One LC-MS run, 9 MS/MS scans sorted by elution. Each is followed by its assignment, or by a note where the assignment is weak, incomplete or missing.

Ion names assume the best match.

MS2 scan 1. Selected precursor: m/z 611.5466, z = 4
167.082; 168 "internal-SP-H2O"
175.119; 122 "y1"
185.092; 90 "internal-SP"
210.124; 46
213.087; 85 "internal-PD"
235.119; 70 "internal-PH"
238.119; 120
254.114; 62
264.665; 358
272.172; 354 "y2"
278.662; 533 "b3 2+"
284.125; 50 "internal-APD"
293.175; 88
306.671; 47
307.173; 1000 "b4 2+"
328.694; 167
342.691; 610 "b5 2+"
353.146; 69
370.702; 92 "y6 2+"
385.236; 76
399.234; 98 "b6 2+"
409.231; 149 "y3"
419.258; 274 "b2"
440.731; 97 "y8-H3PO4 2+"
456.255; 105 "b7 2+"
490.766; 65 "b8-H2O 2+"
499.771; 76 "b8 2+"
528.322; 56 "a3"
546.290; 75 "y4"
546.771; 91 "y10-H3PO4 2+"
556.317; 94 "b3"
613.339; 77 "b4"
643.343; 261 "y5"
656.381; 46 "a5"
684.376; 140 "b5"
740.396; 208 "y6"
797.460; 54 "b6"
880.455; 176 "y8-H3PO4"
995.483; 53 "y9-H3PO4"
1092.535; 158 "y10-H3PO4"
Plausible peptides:
* (+304.21)-GGHGAINSPSAPDAS(+79.97)PPHHPR	0.99
Chemical formula: C95[13C]7H157N32[15N]2O34P
Backbone bonds with an ion: 13 of 20
Measured neutral mass: 2442.157 Da

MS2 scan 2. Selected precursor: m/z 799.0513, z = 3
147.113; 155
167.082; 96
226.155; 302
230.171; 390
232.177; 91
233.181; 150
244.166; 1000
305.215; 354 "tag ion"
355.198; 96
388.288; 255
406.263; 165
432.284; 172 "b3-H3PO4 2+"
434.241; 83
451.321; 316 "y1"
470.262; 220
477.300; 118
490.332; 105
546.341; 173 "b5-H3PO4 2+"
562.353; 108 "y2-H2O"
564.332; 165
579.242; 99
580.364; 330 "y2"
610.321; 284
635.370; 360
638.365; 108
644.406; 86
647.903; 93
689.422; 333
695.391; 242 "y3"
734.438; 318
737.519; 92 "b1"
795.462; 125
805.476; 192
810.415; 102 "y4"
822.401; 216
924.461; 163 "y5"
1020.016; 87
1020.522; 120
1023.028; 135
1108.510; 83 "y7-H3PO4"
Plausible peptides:
* (+304.21)-K(+304.21)GS(+79.97)LDS(+79.97)DNDDEK(+304.21)	0.99
Chemical formula: C75[13C]21H160N18[15N]6O41P2
Backbone bonds with an ion: 6 of 11
Measured neutral mass: 2394.132 Da

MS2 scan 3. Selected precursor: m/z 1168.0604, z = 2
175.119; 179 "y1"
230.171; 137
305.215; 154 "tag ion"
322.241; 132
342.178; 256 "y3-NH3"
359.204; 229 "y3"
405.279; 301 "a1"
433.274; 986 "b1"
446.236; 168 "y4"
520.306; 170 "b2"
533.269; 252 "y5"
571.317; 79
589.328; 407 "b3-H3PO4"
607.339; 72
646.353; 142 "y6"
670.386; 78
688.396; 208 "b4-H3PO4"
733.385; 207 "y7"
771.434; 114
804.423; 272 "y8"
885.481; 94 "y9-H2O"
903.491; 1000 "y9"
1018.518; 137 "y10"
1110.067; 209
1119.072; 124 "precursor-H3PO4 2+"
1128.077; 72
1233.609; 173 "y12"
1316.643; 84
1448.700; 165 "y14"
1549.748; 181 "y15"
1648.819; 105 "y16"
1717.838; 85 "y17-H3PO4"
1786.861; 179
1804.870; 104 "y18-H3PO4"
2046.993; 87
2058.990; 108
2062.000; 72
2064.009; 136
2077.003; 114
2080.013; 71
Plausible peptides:
* (+304.21)-QSS(+79.97)VTSQSQDVASLSSPSR	0.95
Chemical formula: C85[13C]7H157N26[15N]2O40P
Backbone bonds with an ion: 15 of 18
Measured neutral mass: 2334.106 Da

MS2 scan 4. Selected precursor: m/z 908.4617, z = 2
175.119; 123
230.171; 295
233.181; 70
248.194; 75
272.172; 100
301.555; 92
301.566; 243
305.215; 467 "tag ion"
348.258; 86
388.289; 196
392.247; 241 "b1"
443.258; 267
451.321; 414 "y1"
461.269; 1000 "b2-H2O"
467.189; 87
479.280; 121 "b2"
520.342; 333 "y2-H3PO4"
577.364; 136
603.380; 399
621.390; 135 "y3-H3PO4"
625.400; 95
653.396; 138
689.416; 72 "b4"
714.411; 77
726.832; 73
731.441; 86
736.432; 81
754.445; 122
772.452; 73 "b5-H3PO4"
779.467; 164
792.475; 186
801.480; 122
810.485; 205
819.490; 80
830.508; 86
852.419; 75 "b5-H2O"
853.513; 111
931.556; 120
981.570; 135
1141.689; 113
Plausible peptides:
* (+304.21)-SSPIT(+79.97)VQTS(+79.97)K(+304.21)	0.90
Chemical formula: C60[13C]14H130N14[15N]4O29P2
Backbone bonds with an ion: 4 of 9
Measured neutral mass: 1814.909 Da

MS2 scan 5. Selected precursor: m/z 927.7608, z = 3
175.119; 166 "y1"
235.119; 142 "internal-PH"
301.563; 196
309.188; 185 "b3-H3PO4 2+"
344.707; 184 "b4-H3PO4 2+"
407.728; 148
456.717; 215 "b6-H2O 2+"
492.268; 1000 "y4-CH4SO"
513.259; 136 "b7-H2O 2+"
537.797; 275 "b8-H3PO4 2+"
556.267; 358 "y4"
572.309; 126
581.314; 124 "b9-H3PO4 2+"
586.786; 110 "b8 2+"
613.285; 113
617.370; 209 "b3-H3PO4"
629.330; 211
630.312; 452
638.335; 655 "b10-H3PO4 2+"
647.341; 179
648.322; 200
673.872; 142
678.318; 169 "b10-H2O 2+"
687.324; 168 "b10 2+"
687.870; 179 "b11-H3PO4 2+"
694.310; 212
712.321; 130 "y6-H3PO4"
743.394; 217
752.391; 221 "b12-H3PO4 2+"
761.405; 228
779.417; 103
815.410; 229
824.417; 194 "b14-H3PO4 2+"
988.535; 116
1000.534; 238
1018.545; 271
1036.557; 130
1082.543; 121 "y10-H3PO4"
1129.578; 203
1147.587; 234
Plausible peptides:
* (+304.21)-RSS(+79.97)AGSLESNVEGSIISS(+79.97)PHM(+15.99)R	0.65
* (+304.21)-RS(+79.97)SAGSLESNVEGSIISS(+79.97)PHM(+15.99)R	0.20
* (+304.21)-RSS(+79.97)AGSLESNVEGSIIS(+79.97)SPHM(+15.99)R	0.05
Positional isomers that this scan does not fully resolve.
Measured neutral mass: 2780.261 Da

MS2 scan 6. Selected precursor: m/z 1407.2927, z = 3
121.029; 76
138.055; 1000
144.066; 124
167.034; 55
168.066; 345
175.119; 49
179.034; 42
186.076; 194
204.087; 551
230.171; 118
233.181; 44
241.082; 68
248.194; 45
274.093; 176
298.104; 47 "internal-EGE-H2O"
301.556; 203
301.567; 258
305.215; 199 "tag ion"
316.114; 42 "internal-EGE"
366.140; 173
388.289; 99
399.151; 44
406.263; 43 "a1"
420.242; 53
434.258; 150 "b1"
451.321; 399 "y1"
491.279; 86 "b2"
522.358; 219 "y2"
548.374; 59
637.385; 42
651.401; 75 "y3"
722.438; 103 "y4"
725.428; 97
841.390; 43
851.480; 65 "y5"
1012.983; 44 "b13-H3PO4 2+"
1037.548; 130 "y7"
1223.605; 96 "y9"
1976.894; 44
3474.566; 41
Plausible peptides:
* (+304.21)-EGSS(+79.97)EK(+304.21)DEGEQEEEEGETEAEGEGEEAEAK(+304.21)	0.50
* (+304.21)-EGS(+79.97)SEK(+304.21)DEGEQEEEEGETEAEGEGEEAEAK(+304.21)	0.40
Positional isomers that this scan does not fully resolve.
Measured neutral mass: 4218.856 Da

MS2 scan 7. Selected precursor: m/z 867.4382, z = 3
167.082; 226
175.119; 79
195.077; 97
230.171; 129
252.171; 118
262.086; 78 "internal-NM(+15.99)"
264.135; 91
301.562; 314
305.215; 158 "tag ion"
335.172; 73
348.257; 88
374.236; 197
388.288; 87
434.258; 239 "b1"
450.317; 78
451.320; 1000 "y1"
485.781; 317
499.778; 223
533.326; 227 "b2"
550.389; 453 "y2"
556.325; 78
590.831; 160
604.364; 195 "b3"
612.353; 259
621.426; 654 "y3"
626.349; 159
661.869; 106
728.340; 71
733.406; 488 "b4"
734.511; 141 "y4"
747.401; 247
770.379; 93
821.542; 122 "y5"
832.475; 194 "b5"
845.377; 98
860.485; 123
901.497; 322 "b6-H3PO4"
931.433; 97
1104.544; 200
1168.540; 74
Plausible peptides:
* (+304.21)-EVAEVS(+79.97)PLS(+79.97)AANM(+15.99)SIAVK(+304.21)	0.99
Chemical formula: C94[13C]14H186N22[15N]4O40P2S
Backbone bonds with an ion: 10 of 17
Measured neutral mass: 2599.293 Da

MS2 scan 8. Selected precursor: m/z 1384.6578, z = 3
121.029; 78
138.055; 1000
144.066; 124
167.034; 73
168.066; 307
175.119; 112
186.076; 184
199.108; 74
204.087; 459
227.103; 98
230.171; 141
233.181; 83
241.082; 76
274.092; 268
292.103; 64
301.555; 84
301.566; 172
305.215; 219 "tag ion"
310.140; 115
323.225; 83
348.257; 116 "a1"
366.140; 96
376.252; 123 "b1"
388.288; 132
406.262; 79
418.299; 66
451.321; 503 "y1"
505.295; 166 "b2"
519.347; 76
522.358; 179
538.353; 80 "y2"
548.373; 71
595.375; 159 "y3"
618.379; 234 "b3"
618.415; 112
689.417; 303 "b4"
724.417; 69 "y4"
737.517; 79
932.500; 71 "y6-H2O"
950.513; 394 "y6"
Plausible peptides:
* (+304.21)-AELAPETTET(+79.97)PVET(+79.97)PETVQATDLSLNPEEGSK(+304.21)	0.15
* (+304.21)-AELAPET(+79.97)TET(+79.97)PVETPETVQATDLSLNPEEGSK(+304.21)	0.10
* (+304.21)-AELAPETTET(+79.97)PVETPETVQATDLS(+79.97)LNPEEGSK(+304.21)	0.10
* (+304.21)-AELAPET(+79.97)TETPVET(+79.97)PETVQATDLSLNPEEGSK(+304.21)	0.10
Positional isomers that this scan does not fully resolve.
Measured neutral mass: 4150.952 Da

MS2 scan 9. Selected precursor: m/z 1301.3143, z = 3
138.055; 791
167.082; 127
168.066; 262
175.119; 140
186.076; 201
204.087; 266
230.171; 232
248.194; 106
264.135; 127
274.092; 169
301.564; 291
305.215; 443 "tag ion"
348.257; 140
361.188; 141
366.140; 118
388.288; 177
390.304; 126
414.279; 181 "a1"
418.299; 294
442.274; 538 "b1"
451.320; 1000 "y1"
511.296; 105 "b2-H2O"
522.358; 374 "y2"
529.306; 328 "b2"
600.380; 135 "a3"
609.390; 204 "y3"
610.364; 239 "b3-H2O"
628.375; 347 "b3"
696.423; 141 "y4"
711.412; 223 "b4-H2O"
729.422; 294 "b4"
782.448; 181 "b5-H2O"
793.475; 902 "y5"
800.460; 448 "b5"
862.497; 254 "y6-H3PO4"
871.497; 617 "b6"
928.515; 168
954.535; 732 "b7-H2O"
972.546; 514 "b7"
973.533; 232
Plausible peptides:
* (+304.21)-HSVTAATPPPS(+79.97)PTSGESGDLLSNLLQS(+79.97)PSSAK(+304.21)	0.50
* (+304.21)-HSVTAATPPPSPTSGESGDLLS(+79.97)NLLQS(+79.97)PSSAK(+304.21)	0.15
* (+304.21)-HSVTAATPPPSPTSGES(+79.97)GDLLSNLLQS(+79.97)PSSAK(+304.21)	0.10
* (+304.21)-HSVTAATPPPSPTS(+79.97)GESGDLLSNLLQS(+79.97)PSSAK(+304.21)	0.10
Positional isomers that this scan does not fully resolve.
Measured neutral mass: 3900.921 Da

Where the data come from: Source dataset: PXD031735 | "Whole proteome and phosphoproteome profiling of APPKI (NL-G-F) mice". Sample: Mus musculus. Sample details: material: brain. Protease: trypsin. The instrument was Q Exactive HF, and the fragmentation method was HCD.